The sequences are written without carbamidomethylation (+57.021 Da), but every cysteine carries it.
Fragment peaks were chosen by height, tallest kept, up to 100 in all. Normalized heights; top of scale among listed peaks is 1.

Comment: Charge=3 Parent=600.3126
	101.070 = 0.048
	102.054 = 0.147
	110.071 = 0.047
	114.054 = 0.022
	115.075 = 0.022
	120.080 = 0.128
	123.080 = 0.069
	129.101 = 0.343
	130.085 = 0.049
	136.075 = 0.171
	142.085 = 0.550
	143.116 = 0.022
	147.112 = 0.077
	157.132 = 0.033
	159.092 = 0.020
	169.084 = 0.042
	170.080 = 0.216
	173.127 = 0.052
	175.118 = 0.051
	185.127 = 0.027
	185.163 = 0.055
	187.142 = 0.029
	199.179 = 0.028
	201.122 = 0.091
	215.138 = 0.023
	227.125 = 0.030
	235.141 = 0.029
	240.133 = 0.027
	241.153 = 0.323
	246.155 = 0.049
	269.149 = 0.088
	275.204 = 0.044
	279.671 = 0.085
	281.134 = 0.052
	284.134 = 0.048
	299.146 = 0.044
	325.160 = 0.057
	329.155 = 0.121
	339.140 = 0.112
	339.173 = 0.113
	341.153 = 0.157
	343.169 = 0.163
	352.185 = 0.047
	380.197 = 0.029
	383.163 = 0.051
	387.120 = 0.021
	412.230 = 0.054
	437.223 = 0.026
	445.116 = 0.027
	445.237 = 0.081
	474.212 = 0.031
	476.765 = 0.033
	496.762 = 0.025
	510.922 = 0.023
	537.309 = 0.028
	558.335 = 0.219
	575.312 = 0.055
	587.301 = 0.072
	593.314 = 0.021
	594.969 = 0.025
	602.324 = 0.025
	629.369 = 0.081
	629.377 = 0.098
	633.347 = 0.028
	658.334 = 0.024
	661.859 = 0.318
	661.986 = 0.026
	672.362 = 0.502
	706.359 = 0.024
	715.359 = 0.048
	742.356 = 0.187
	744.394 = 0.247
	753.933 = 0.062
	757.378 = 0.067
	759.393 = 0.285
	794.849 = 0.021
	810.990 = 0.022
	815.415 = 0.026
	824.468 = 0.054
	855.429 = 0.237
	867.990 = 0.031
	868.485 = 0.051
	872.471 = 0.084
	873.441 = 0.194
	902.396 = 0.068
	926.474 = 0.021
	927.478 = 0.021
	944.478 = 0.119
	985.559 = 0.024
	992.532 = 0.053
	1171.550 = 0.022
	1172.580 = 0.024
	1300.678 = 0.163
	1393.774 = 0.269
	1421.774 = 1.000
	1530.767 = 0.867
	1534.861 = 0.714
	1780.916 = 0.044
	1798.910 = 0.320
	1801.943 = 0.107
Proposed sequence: none found

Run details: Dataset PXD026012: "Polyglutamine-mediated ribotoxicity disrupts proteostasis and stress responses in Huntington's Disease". The study covers Homo sapiens and Mus musculus. The study asks how polyglutamine-expanded huntingtin disrupts translation, leading to ribosome pausing, collisions and eIF5A depletion in Huntington's disease models. Proteomics was done on isolated polysomes, including RNase-digested polysomes, and on detergent-resistant aggregate fractions from HD mouse brain and cultured cells. Experimental condition: method: HCD, Orbitrap MS/MS peak list (MaxQuant). Protease for the digest: trypsin. Fragment m/z values are singly charged equivalents where a charge could be assigned, and as recorded otherwise.